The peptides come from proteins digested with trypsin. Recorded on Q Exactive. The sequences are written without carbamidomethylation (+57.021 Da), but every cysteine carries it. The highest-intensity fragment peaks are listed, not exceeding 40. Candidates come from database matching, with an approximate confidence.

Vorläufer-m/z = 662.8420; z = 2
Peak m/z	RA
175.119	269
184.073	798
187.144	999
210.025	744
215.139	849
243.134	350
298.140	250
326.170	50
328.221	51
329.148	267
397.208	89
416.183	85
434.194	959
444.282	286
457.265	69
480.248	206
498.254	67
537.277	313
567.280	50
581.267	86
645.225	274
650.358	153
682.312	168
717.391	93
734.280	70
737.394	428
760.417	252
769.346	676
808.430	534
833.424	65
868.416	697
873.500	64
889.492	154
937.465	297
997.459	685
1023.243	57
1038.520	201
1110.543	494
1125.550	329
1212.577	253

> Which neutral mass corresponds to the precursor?
The value is 1323.669 Da, the product of (m/z − 1.00728) and 2.

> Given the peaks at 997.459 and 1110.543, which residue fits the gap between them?
The match is leucine or isoleucine (L/I): gap 113.084, residue mass 113.084.

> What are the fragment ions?
175.12 -> y1, 187.14 -> a2, 215.14 -> b2, 328.22 -> b3, 457.27 -> b4, 581.27 -> y4, 682.31 -> y5, 769.35 -> y6, 868.42 -> y7, 997.46 -> y8, 1110.54 -> y9

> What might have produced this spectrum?
TLLEVSTYNER 99%

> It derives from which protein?
Apolipoprotein B-100 (LOC123723740, A0A1S3M8S7), residues 275 to 285; it is shared, with other genes numbering 1.

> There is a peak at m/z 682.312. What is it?
You are looking at y5 at m/z 682.312, which corresponds to the last 5 residues (TYNER), charge 1+.

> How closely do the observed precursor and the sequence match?
The deviation from the calculated m/z of 662.8408 is +1.8 ppm.